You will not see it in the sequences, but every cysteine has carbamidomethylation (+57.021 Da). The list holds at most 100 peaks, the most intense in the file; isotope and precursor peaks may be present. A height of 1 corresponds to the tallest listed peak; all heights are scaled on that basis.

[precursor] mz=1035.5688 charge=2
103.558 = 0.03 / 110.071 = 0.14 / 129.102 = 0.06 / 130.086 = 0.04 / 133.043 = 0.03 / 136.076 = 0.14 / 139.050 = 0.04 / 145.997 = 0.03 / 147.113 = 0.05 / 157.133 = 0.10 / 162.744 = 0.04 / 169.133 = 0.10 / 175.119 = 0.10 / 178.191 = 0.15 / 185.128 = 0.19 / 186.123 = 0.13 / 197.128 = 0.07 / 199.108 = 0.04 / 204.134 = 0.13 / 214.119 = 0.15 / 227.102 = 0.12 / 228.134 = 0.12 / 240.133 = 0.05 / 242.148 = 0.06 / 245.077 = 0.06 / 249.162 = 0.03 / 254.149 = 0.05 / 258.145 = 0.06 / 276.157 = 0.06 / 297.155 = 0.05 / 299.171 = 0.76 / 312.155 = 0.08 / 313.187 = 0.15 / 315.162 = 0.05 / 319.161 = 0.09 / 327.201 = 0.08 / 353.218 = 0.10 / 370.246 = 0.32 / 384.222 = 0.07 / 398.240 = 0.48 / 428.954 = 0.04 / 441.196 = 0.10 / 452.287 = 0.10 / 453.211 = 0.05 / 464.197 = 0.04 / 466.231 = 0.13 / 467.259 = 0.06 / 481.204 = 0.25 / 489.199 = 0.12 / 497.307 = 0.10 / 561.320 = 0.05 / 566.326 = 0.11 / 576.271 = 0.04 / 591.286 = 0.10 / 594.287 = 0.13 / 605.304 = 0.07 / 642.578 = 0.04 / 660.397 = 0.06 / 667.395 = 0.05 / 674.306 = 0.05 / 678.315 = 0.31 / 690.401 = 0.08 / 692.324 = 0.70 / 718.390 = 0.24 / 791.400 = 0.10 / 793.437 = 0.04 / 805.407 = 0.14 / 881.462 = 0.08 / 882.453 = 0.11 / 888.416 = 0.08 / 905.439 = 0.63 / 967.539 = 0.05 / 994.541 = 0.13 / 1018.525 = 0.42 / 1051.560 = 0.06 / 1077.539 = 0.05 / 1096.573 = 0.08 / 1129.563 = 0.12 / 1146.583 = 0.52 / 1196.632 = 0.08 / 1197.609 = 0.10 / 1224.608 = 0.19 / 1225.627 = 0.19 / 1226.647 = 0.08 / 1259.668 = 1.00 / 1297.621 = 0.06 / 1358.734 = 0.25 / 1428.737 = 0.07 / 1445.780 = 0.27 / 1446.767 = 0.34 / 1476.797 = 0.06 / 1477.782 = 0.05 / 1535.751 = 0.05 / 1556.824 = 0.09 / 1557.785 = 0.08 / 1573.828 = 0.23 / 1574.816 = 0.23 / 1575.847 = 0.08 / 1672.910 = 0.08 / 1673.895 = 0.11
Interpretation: ALNVVQSVLQINLSNSTNR, 99%
Modified residues: none | Calculated mass: 2069.1229 Da | Precursor mass error: +0.1 ppm | Share of listed intensity explained: 50% | Neutral mass: 2069.123 Da
Fragment assignments: y1 175.12; y5 591.29; y6 678.32; y7 791.40; y8 905.44; y9 1018.53; y10 1146.58; y11 1259.67; y12 1358.73; y13 1445.78; y14 1573.83; y15 1672.91; b2 185.13; b3 299.17; b4 398.24; b5 497.31; y8-NH3 888.42; y10-NH3 1129.56; y13-NH3 1428.74; a2 157.13; a4 370.25; int NV-CO 186.12; int NV 214.12; int LN 228.13; int LQ 242.15; int NVV 313.19; int LNV 327.20

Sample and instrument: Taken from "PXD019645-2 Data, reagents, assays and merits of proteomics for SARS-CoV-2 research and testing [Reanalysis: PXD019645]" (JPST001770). The peptides come from proteins digested with trypsin. MS used: Orbitrap Fusion Lumos.